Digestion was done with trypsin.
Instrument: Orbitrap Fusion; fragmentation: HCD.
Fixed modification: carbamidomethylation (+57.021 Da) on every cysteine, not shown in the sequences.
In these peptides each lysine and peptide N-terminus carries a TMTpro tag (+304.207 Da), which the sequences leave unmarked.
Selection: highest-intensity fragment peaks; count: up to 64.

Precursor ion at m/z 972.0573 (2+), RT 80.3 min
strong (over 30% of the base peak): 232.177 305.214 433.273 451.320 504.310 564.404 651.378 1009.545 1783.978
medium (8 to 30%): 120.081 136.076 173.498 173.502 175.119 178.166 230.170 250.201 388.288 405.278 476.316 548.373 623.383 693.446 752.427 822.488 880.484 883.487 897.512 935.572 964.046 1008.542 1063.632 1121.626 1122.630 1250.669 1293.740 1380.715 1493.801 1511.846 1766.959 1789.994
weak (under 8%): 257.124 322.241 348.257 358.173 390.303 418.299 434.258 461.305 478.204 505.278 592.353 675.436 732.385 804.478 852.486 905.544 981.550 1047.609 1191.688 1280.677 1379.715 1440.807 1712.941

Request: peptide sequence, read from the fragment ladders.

For precursor m/z 972.0573 and charge 2+: neutral mass 1942.100 Da.

Starting from water plus a proton (19.018), the y series reads from the C-terminus:
y1 451.320: +432.302 = K(+304.21)
y2 564.404: +113.084 = L/I
y3 693.446: +129.042 = E
y4 822.488: +129.042 = E
y5 935.572: +113.084 = L/I
y6 1063.632: +128.060 = Q
y7 1191.688: +128.056 = Q
Last y -> MH+ (whole peptide): 751.42 = an unresolved gap

b ions, from the N-terminus, starting at a proton (1.007):
b1 433.273: +432.266 = Q with the terminal +304.21
b2 504.310: +71.037 = A
b3 651.378: +147.068 = F
b4 752.427: +101.049 = T
b5 880.484: +128.057 = Q
b6 1008.542: +128.058 = Q
b7 1121.626: +113.084 = L/I
b8 1250.669: +129.043 = E
b9 1379.715: +129.046 = E
Last b -> MH+ - H2O (whole peptide): 545.38 = a gap (could be K(+304.21) + L/I, in either order)

The matching sequence is QAFTQQIEELK, which has a calculated mass of 1942.102 Da. Caveat: nothing in these steps tells L from I.

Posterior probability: 0.99
Assignments: [(120.081, "F immonium"), (257.124, "int QQ"), (305.214, "intact tag"), (358.173, "int TQQ"), (405.278, "a1"), (433.273, "b1"), (451.320, "y1"), (476.316, "a2"), (504.310, "b2"), (564.404, "y2"), (623.383, "a3"), (651.378, "b3"), (675.436, "y3-H2O"), (693.446, "y3"), (752.427, "b4"), (804.478, "y4-H2O"), (822.488, "y4"), (852.486, "a5"), (880.484, "b5"), (935.572, "y5"), (1008.542, "b6"), (1009.545, "b6 13C"), (1063.632, "y6"), (1121.626, "b7"), (1191.688, "y7"), (1250.669, "b8"), (1379.715, "b9")]